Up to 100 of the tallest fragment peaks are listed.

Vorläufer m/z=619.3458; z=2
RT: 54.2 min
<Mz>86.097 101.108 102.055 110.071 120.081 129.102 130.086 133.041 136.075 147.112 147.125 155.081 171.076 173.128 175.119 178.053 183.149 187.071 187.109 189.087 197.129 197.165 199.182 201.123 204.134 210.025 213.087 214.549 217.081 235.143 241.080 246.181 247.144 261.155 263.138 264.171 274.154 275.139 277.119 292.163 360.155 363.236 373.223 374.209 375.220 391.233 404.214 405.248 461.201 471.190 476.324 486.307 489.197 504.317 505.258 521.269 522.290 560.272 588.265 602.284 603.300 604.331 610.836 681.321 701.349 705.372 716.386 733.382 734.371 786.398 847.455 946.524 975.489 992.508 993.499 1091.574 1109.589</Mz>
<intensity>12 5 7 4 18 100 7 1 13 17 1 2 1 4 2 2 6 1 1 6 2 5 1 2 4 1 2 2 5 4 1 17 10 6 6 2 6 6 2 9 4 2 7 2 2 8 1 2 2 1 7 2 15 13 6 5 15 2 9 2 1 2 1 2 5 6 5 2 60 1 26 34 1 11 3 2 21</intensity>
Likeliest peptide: KYVLPN(+0.98)FEVK (prob. 99%)
Modifications: deamidation on N6; Elemental formula: C60H92N12O16; Error: +1.3 ppm; Intensity explained: 80%; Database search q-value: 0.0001; Precursor neutral mass: 1236.677 Da
Labelled peaks: 86.10 (Imm-L/I) | 101.11 (a1) | 102.06 (Imm-E) | 120.08 (Imm-F) | 129.10 (y1-H2O) | 130.09 (y1-NH3) | 136.08 (Imm-Y) | 147.11 (y1) | 213.09 (int. PN(+0.98)) | 235.14 (int. YV-CO) | 246.18 (y2) | 263.14 (int. YV) | 264.17 (a2) | 274.15 (b2-H2O) | 275.14 (b2-NH3) | 277.12 (int. FE) | 292.16 (b2) | 360.16 (int. PN(+0.98)F) | 363.24 (a3) | 373.22 (b3-H2O) | 374.21 (b3-NH3) | 375.22 (y3) | 391.23 (b3) | 476.32 (a4) | 486.31 (b4-H2O) | 489.20 (int. PN(+0.98)FE) | 504.32 (b4) | 522.29 (y4) | 588.27 (int. PN(+0.98)FEV) | 610.84 (precursor-NH3^2) | 734.37 (y6) | 847.46 (y7) | 946.52 (y8) | 975.49 (b8-NH3) | 992.51 (b8) | 1091.57 (b9) | 1109.59 (y9)

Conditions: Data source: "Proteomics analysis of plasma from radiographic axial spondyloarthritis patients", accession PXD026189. Origin (species): Homo sapiens. Recorded for this sample: material: depleted plasma; treatment: adalimumab; clinical group: axial spondyloarthritis, non-responder. Proteolytic enzyme: trypsin. These spectra were measured on Q Exactive HF.